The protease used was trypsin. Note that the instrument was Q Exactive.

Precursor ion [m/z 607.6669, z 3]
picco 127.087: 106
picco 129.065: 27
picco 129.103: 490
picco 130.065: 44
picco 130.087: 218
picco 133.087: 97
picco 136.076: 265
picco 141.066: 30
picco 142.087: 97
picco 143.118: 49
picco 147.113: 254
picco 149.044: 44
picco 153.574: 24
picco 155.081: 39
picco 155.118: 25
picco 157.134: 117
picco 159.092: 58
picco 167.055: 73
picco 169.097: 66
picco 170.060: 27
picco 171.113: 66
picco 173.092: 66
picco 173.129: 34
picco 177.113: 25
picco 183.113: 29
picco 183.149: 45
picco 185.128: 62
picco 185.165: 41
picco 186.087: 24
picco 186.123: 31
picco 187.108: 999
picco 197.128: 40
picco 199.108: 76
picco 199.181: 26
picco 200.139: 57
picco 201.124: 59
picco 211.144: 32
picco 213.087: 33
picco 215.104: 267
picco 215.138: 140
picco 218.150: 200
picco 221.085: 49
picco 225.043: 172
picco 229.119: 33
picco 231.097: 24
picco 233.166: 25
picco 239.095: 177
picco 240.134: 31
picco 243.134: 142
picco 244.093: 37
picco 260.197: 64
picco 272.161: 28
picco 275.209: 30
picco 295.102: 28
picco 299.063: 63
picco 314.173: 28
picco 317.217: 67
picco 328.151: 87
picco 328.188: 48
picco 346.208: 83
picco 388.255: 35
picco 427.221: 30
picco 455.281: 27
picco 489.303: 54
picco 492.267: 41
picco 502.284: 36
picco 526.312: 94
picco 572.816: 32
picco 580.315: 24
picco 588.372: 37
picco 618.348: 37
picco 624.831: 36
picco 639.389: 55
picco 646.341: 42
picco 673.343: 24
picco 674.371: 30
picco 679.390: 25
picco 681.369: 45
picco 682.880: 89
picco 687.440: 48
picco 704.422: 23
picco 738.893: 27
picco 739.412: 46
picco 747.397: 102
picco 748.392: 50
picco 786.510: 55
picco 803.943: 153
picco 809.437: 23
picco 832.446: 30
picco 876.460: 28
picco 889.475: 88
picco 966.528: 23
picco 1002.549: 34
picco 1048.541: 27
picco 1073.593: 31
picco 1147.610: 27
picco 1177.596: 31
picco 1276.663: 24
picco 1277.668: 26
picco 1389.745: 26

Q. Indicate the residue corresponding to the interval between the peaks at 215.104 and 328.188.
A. A residue mass of 113.084, that of leucine or isoleucine (L/I), matches the observed gap of 113.084.

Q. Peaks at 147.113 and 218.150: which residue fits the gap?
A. The interval measures 71.037 and matches alanine (A), residue mass 71.037.

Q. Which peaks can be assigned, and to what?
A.
* 147.113 = y1
* 218.150 = y2
* 317.217 = y3
* 388.255 = y4
* 489.303 = y5
* 618.348 = y6
* 682.880 = y12²⁺
* 747.397 = y13²⁺
* 803.943 = y14²⁺
* 215.104 = b2
* 328.188 = b3
* 129.103 = y1-H2O
* 130.087 = y1-NH3
* 200.139 = y2-H2O
* 201.124 = y2-NH3
* 674.371 = y12-NH3²⁺
* 738.893 = y13-NH3²⁺
* 187.108 = a2
* 272.161 = int TAV

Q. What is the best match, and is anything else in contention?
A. DVLESFRDKLETAVAK
Conf.: 99%